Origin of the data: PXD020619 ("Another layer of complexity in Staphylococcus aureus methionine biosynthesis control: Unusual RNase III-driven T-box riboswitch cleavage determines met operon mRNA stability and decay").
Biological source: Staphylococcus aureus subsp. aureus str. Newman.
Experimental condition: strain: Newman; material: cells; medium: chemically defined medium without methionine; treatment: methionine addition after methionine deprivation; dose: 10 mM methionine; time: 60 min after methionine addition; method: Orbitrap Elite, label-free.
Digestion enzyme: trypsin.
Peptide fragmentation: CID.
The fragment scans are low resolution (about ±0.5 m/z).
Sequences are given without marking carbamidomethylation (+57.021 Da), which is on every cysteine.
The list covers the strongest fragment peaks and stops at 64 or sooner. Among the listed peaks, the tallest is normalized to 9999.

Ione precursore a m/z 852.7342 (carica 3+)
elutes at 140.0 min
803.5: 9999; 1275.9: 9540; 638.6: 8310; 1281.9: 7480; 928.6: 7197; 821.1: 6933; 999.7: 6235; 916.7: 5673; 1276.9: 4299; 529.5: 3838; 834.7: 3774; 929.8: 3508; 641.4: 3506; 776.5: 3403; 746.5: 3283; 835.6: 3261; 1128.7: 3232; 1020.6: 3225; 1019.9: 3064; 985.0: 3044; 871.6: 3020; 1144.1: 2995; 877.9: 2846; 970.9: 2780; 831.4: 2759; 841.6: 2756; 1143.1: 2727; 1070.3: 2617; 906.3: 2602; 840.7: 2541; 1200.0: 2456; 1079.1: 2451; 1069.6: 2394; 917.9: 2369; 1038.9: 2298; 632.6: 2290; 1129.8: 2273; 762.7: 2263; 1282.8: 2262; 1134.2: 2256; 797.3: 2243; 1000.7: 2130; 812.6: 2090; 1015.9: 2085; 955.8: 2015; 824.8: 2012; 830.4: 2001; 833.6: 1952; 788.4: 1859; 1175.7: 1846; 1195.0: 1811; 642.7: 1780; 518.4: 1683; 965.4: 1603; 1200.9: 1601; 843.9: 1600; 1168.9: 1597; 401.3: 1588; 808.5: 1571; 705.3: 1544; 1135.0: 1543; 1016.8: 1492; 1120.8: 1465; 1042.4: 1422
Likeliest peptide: DRDMSFANCALPYVIGEVVEDR
Probability correct: 0.99
Next best: none
PTMs: only the fixed ones
Calculated monoisotopic mass: 2555.1785 Da
Error: +0.9 ppm
Organism: Staphylococcus aureus
Observed mass: 2555.181 Da
Stretches of unproven order: D1-R2, D3-L11, P12-Y13, E17-R22
Fragment matches: y6 at 746.5; y7 at 803.5; y8 at 916.7; y9 at 1015.9; y11 at 1275.9; y11^2 at 638.6; y20^2 at 1143.1; b11^2 at 641.4; b14^2 at 821.1; b15^2 at 877.9; b16^2 at 906.3; b11-H2O^2 at 632.6; b4 or y4 at 518.4; y18^2 or b18^2 at 1019.9; b19^2 or a9 at 1069.6; b20^2 or y20-H2O^2 at 1134.2; y8 M+1 at 917.9; y9 M+1 at 1016.8; y11 M+1 at 1276.9